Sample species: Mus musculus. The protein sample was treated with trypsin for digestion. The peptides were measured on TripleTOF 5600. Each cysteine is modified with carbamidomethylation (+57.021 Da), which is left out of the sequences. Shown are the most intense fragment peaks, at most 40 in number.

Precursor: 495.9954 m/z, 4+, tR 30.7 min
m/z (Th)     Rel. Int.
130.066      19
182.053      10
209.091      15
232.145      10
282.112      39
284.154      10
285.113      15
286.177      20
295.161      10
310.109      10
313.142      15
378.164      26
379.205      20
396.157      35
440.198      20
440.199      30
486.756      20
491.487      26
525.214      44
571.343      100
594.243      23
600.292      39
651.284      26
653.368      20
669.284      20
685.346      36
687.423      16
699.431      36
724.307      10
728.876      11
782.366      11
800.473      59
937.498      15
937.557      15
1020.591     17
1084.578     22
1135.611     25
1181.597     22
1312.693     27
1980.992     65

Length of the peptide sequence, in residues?
17 residues long.

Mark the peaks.
571.343: y(4)
286.177: y(4)++
699.431: y(5)
800.473: y(6)
937.557: y(7)
1084.578: y(8)
600.292: y(9)++
1312.693: y(10)
685.346: y(11)++
728.876: y(12)++
525.214: b(5)
669.284: b(7)
782.366: b(8)
1135.611: y(9)-CH4SO
1181.597: y(9)-H2O
594.243: b(6)-H2O
440.198: b(9)-H2O++
491.487: parent-H2O++++

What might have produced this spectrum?
HGSWGSGLDM[Oxidation]HTKPWIR (prob. 0.99)

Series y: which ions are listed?
y4, y5, y6, y7, y8, y9, y10, y11 and y12.

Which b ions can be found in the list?
b5, b7 and b8.